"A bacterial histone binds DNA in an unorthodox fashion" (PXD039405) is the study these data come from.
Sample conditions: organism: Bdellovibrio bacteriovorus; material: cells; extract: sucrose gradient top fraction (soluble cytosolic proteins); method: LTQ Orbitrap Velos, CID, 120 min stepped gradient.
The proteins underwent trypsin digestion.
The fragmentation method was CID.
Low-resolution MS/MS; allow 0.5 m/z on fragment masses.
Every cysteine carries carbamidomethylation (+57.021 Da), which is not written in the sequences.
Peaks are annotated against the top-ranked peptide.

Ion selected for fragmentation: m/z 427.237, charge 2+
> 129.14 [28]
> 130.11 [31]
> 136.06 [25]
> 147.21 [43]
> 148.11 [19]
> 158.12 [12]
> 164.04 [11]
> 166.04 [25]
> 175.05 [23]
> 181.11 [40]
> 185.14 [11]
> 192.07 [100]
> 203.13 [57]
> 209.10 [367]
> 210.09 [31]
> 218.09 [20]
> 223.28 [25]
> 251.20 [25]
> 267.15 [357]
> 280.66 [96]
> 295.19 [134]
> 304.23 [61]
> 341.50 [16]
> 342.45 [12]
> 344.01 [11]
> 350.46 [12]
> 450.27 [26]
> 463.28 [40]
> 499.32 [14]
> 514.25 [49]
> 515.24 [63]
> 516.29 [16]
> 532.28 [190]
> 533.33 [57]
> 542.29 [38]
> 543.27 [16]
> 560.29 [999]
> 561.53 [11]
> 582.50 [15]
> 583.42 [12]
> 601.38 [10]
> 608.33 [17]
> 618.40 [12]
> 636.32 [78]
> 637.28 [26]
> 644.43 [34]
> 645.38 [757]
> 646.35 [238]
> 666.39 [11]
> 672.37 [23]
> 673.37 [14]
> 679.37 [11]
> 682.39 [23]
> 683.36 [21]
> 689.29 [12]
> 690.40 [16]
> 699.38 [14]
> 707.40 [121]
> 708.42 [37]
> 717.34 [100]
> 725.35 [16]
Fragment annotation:
mz,ion
147.21,y1
532.28,y4
267.15,y4^2+
645.38,y5
209.10,b2
450.27,b4
636.32,b5
707.40,b6
129.14,y1-H2O
130.11,y1-NH3
514.25,y4-H2O
515.24,y4-NH3
192.07,b2-NH3
304.23,b3-H2O
181.11,a2
516.29,y4-NH3 13C
533.33,y4 13C
637.28,b5 13C
646.35,y5 13C
708.42,b6 13C
Plausible peptides: {"AHIQWAK": "very strong, 99%"}
PTMs: none
Molecular formula: C40H60N12O9
Share of listed intensity explained: 57%
Cleavages seen: 5 of 6
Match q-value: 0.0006
Measured neutral mass: 852.459 Da